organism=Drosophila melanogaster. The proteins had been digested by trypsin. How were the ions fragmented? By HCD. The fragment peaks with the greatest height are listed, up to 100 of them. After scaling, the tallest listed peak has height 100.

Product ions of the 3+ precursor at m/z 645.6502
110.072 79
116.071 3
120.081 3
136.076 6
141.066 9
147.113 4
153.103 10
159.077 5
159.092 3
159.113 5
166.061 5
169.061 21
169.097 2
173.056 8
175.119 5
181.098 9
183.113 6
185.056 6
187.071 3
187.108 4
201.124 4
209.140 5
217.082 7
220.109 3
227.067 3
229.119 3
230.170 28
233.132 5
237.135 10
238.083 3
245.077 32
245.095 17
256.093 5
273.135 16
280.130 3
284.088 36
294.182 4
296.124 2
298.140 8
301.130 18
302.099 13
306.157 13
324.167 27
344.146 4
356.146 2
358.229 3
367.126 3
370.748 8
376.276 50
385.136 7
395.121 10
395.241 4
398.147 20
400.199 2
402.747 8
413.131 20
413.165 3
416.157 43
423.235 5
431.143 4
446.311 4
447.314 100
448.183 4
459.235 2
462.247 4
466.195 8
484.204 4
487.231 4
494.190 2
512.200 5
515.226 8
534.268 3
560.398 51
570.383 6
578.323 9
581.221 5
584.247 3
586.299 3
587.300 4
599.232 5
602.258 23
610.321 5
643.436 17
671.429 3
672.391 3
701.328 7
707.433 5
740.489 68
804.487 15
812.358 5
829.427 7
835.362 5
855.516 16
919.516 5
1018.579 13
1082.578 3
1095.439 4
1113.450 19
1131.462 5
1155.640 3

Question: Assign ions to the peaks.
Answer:
y1	376.276
y2	447.314
y3	560.398
y4	707.433
y5	804.487
y5++	402.747
y6	919.516
y7	1082.578
y8++	610.321
b2	187.071
b3	302.099
b4	431.143
b10	1131.462
y4-CH4SO	643.436
y5-CH4SO	740.489
y5-CH4SO++	370.748
y6-CH4SO	855.516
y7-CH4SO	1018.579
y8-CH4SO	1155.640
y8-CH4SO++	578.323
b2-H2O	169.061
b3-H2O	284.088
b4-H2O	413.131
b5-H2O	512.200
b6-H2O	599.232
b8-H2O	835.362
b10-H2O	1113.450
a2	159.077
int VS-CO	159.113
int VS-H2O	169.097
int GD	173.056
int VS	187.108
int EV-CO	201.124
int VH-CO	209.140
int DE-CO	217.082
int DE-H2O	227.067
int EV	229.119
int VH	237.135
int DE	245.077
int PM(ox)	245.095
int HY-CO	273.135
int HY	301.130
int SVH-H2O	306.157
int SVH	324.167
int DEV	344.146
int VHY	400.199
int HYD	416.157
int VSVH	423.235
int SVHY	487.231
int VHYD	515.226
imm H	110.072
imm Y	136.076
intact tag	230.170

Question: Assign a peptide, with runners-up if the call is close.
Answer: {"EGDEVSVHYDPM(ox)IAK(tmt)": "secure, 98%"}

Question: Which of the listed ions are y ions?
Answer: y1, y2, y3, y4, y5, y6, y7 and y8.

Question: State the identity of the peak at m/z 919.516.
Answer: Peak at m/z 919.516, assigned y6: the last 6 residues (DPMIAK), charge 1+.

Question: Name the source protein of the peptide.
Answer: GM14617p (Mccc1, Q9V9T5), residues 401 to 415.